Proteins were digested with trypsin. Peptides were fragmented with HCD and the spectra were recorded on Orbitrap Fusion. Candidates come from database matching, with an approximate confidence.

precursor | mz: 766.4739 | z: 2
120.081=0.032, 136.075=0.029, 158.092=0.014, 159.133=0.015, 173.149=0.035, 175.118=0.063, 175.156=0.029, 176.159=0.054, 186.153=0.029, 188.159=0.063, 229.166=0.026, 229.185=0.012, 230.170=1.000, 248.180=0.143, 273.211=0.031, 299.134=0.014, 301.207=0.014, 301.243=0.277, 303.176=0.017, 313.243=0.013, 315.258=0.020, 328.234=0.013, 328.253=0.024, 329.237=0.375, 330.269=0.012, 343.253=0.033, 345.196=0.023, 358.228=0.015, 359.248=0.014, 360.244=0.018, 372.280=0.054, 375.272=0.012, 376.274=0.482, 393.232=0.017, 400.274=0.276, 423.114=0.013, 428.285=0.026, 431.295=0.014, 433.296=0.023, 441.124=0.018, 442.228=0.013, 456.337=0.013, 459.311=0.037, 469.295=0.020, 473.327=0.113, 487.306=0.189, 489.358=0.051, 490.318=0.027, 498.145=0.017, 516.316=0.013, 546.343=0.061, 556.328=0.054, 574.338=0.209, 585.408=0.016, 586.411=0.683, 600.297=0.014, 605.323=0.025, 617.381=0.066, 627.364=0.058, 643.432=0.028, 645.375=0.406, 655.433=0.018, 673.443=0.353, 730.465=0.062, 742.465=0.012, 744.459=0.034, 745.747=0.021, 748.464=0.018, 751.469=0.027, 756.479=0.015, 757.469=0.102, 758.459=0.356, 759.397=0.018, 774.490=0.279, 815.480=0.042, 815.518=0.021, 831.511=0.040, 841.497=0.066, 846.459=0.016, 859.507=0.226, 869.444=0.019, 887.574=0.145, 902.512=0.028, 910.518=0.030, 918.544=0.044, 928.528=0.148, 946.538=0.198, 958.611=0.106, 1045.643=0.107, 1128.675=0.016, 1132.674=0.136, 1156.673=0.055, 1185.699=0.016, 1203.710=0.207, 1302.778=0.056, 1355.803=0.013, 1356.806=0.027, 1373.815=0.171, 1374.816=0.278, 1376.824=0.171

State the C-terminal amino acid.
That is lysine (K).

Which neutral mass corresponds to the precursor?
1530.933 Da, the result of (m/z minus 1.00728) times 2.

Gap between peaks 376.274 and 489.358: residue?
The gap is 113.084, which matches leucine or isoleucine (L/I), residue mass 113.084.

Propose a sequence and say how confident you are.
[TMT6plex]-VASSALTSPLK[TMT6plex] [99%]

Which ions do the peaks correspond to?
230.17,whole tag
301.24,a1
329.24,b1
359.25,y1-NH3
372.28,a2
376.27,y1
400.27,b2
459.31,a3
469.30,b3-H2O
487.31,b3
489.36,y2
546.34,a4
556.33,b4-H2O
574.34,b4
586.41,y3
617.38,a5
627.36,b5-H2O
645.38,b5
655.43,y4-H2O
673.44,y4
730.47,a6
756.48,y5-H2O
757.47,p-H2O 2+
758.46,b6
774.49,y5
831.51,a7
841.50,b7-H2O
859.51,b7
887.57,y6
918.54,a8
928.53,b8-H2O
946.54,b8
958.61,y7
1045.64,y8
1128.68,a10
1132.67,y9
1156.67,b10
1185.70,y10-H2O
1203.71,y10